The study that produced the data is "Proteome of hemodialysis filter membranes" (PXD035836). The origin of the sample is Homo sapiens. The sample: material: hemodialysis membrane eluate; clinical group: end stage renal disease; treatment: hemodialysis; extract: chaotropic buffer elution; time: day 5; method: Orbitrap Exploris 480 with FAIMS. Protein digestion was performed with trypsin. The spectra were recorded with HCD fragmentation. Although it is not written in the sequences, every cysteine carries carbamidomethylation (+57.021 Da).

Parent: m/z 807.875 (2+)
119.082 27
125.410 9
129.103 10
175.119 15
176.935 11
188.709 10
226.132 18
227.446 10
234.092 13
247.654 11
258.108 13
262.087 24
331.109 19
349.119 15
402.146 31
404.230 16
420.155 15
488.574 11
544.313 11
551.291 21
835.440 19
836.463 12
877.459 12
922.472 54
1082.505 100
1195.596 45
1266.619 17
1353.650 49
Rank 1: TCSALCSGQVFTQR
Certainty: secure, 99%
Formula: C65H107N21O23S2
Explained intensity: 74%
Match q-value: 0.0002
From protein: Mannan-binding lectin serine protease 2 (MASP2, O00187)
Residues: 179-192
Fragment annotation: y1 = 175.12, a2 = 234.09, b2 = 262.09, b3-H2O = 331.11, b3 = 349.12, b4-H2O = 402.15, y3 = 404.23, b4 = 420.16, y4 = 551.29, y7 = 835.44, y8 = 922.47, y9 = 1082.51, y10 = 1195.60, y11 = 1266.62, y12 = 1353.65